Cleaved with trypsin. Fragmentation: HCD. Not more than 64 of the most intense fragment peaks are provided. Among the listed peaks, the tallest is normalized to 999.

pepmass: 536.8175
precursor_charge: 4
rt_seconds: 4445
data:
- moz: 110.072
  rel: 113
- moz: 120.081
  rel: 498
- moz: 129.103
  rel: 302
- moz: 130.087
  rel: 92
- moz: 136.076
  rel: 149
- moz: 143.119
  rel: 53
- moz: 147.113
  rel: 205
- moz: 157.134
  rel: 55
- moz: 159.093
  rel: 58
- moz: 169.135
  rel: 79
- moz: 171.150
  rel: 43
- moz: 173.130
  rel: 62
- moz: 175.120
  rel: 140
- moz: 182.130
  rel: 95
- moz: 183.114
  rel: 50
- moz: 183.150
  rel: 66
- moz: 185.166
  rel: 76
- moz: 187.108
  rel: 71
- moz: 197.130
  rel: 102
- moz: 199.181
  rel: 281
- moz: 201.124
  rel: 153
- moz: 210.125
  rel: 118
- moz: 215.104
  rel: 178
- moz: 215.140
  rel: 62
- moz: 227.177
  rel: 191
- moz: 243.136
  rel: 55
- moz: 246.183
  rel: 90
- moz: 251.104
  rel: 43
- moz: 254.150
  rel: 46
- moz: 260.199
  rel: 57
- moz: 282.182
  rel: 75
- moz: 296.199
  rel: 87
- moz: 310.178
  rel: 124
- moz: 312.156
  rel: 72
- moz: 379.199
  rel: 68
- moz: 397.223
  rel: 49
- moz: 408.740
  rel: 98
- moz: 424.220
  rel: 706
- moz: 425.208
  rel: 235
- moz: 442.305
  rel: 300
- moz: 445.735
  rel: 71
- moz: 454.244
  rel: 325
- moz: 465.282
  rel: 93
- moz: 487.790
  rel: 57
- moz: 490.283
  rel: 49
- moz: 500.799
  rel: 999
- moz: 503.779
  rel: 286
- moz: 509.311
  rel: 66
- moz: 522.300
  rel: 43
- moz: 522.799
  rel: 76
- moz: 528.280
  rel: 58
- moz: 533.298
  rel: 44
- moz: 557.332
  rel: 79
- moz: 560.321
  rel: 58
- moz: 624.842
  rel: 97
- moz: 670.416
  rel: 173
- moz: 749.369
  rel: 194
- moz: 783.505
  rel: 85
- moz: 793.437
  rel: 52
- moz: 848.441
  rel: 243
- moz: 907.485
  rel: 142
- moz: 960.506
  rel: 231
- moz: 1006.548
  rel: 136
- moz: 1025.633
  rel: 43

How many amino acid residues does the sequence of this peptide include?
Length: 19 residues.

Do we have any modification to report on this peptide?
None.

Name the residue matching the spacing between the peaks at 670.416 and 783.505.
The difference is 113.089, which corresponds to leucine or isoleucine (L/I), residue mass 113.084.

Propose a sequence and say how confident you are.
1. KPPHSFVNVIELLLDPVVK - 99%

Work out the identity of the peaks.
ion	m/z
H immonium	110.07
F immonium	120.08
y1-18	129.10
y1-17	130.09
y1	147.11
y3^2	173.13
y2	246.18
int(PVV)	296.20
int(DPV)	312.16
b7^2	397.22
y4	442.31
b8-17^2	445.74
b8^2	454.24
b9^2	503.78
y5	557.33
b10^2	560.32
b11^2	624.84
y6	670.42
y7	783.51
b7	793.44
b8	907.49
b9	1006.55
y9	1025.63